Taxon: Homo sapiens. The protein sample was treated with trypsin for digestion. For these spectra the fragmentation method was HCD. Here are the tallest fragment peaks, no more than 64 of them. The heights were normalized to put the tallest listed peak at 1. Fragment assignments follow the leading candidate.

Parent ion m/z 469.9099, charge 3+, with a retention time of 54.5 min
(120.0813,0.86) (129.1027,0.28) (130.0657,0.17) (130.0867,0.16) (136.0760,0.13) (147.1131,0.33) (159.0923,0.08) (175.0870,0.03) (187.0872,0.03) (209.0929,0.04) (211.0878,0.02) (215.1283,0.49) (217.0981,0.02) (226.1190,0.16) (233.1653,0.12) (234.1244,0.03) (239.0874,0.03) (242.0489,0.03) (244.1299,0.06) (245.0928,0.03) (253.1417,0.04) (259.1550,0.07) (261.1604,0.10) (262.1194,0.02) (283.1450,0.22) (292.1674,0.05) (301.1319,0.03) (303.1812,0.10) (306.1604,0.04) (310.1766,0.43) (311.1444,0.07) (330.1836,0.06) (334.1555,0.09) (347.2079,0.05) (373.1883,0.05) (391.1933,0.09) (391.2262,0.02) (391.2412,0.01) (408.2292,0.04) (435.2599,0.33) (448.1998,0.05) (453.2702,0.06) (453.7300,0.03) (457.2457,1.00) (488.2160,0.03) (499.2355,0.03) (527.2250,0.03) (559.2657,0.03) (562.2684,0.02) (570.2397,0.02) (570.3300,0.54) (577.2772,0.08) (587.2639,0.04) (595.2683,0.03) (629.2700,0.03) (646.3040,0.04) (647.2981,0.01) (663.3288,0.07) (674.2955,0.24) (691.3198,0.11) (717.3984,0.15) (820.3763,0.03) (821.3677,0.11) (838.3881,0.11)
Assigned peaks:
ion	m/z
imm F	120.0813
y1-H2O	129.1027
y1-NH3	130.0867
imm Y	136.0760
y1	147.1131
imm W	159.0923
b2-H2O	226.1190
int(FI-CO)	233.1653
int(NF-CO)	234.1244
b2	244.1299
int(FI)	261.1604
int(NF)	262.1194
y2-H2O	292.1674
int(WN)	301.1319
int(FW-CO)	306.1604
y2	310.1766
int(FW)	334.1555
b3-H2O	373.1883
int(FIF)	408.2292
int(FWN)	448.1998
y3	457.2457
b4-H2O	559.2657
y4	570.3300
b4	577.2772
int(FWNF)	595.2683
a5	663.3288
b5-NH3	674.2955
b5	691.3198
y5	717.3984
b6-H2O	820.3763
b6-NH3	821.3677
b6	838.3881
Likeliest peptide: DKFWNFIFYK
Confidence: 99%
Molecular formula: C73H94N14O15
Precursor mass error: +3.9 ppm
Explained intensity: 71%
Source protein: E3 ubiquitin-protein ligase AMFR (AMFR, Q9UKV5)
Position in protein: 120-129
Organism: Homo sapiens
Residues whose order the peaks leave open: D1-K2, F3-W4